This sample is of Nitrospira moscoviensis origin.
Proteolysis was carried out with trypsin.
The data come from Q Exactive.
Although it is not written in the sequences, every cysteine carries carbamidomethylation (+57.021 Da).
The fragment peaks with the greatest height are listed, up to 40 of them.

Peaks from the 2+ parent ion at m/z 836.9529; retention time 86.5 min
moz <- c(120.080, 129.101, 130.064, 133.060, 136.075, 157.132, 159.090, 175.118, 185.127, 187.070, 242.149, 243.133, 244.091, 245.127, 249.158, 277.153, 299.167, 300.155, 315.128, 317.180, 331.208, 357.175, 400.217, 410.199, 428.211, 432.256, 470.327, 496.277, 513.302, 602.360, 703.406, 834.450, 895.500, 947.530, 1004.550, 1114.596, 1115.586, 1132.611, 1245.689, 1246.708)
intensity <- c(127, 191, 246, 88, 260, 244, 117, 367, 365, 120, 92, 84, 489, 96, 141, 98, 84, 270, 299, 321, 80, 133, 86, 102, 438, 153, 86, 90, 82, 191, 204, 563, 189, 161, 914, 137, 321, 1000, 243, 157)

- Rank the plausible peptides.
  LADQIQGIMTGITGVR (secure)

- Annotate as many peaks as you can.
  - 157.132: a2+
- 175.118: y1+
- 185.127: b2+
- 187.070: int(AD)
- 242.149: int(QI)
- 244.091: int(DQ)
- 300.155: b3+
- 315.128: int(ADQ)
- 331.208: y3+
- 357.175: int(DQI)
- 400.217: a4+
- 410.199: b4-H2O+
- 428.211: b4+
- 432.256: y4+
- 602.360: y6+
- 703.406: y7+
- 834.450: y8+
- 947.530: y9+
- 1004.550: y10+
- 1114.596: y11-H2O+
- 1115.586: y11-NH3+
- 1132.611: y11+
- 1245.689: y12+